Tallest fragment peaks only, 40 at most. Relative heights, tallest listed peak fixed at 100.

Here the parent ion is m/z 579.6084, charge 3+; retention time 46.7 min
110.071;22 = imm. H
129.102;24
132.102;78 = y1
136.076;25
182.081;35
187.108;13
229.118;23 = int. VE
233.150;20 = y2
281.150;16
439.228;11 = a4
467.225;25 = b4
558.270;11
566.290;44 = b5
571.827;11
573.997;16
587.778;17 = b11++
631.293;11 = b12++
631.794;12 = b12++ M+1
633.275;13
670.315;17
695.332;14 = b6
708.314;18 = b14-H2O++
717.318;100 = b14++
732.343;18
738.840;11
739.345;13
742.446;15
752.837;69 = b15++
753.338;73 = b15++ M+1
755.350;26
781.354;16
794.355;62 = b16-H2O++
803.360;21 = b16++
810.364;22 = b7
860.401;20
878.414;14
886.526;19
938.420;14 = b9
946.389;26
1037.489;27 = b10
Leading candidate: ISEHVEDAGVHSGDATL
Match confidence: confident, 99%
Elemental formula: C72H113N21O29
Monoisotopic mass: 1735.8013 Da
Mass error: +1.2 ppm
Intensity explained: 66%
Backbone bonds with an ion: 11 of 16
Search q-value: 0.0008
Protein match: Carbamoyl-phosphate synthase [ammonia], mitochondrial (CPS1, P31327)
Protein positions: 1192-1208
Stretches of unproven order: I1-H4, A8-G9, G13-D14

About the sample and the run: Origin (species): Homo sapiens. Experimental condition: extract: HLA-I bound peptides (immunoprecipitation). Was there a digestion step? No, the peptides were measured without protease treatment. Mass spectrometer Orbitrap Fusion Lumos, fragmentation HCD.